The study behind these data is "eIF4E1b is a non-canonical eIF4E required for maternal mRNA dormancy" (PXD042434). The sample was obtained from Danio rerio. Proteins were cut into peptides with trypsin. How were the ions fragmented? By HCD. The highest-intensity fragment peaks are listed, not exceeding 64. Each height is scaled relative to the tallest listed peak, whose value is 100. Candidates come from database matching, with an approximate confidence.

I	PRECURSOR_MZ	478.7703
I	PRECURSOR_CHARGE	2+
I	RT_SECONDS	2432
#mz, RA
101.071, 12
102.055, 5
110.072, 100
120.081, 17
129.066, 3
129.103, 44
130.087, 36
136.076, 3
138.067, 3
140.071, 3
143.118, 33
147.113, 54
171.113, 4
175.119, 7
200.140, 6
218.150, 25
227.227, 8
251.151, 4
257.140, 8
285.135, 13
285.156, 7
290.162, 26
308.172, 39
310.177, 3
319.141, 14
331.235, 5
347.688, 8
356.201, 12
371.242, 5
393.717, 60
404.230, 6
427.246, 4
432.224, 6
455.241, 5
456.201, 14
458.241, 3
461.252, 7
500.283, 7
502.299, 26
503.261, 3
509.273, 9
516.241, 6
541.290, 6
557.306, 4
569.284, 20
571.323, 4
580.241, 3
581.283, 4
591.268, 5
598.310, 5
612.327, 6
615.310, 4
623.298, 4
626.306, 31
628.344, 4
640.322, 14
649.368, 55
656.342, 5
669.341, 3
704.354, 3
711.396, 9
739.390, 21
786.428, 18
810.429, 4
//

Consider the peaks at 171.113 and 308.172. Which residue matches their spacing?
The distance between the peaks is 137.059, which fits the residue mass of histidine (H), 137.059.

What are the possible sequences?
{"GLHFGNLAK": 0.99}

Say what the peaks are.
147.113: y1 | 218.150: y2 | 331.235: y3 | 502.299: y5 | 649.368: y6 | 786.428: y7 | 393.717: y7++ | 171.113: b2 | 308.172: b3 | 455.241: b4 | 626.306: b6 | 739.390: b7 | 810.429: b8 | 129.103: y1-H2O | 130.087: y1-NH3 | 200.140: y2-H2O | 290.162: b3-H2O | 143.118: a2 | 427.246: a4 | 598.310: a6 | 711.396: a7 | 251.151: LH internal | 257.140: HF-CO internal | 285.135: HF internal | 285.156: GNL internal | 319.141: FGN internal | 432.224: FGNL internal | 456.201: HFGN internal | 110.072: Imm-H | 120.081: Imm-F

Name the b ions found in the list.
b2, b3, b4, b6, b7 and b8.

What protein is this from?
Cytochrome b-c1 complex subunit 8 (uqcrq, F1QEJ5), residues 2 to 10.

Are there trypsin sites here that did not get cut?
Zero.

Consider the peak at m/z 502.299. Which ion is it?
m/z 502.299, ion y5, the last 5 residues (GNLAK), charge 1+.